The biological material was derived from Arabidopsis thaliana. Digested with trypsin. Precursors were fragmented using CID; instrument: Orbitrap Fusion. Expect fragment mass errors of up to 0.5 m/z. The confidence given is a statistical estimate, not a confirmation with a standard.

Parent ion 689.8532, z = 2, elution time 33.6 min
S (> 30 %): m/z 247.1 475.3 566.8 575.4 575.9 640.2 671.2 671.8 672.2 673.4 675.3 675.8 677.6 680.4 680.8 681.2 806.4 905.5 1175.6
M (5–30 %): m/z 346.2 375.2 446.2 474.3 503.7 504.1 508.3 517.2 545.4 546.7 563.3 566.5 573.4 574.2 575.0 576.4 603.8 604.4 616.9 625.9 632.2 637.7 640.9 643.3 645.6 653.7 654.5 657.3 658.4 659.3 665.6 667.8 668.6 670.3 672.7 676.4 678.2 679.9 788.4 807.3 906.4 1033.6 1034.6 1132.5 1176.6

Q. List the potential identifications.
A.
- VFVQVDTDRDGK (high, 99%)

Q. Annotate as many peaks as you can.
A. 247.1 b2, 346.2 b3 or y6^2, 446.2 a4, 474.3 b4, 475.3 y4, 545.4 a5, 566.8 y10^2, 573.4 b5, 680.4 p-H2O^2, 788.4 y7-H2O, 806.4 y7, 807.3 y7 isotope, 905.5 y8, 906.4 y8 isotope, 1033.6 y9, 1034.6 y9 isotope, 1132.5 y10, 1175.6 b10, 1176.6 b10 isotope

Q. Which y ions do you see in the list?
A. y4, y7, y8, y9 and y10.

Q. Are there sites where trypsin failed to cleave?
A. 1 in total, after R9.

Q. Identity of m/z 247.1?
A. Peak at m/z 247.1, assigned b2: the first 2 residues (VF), charge 1+.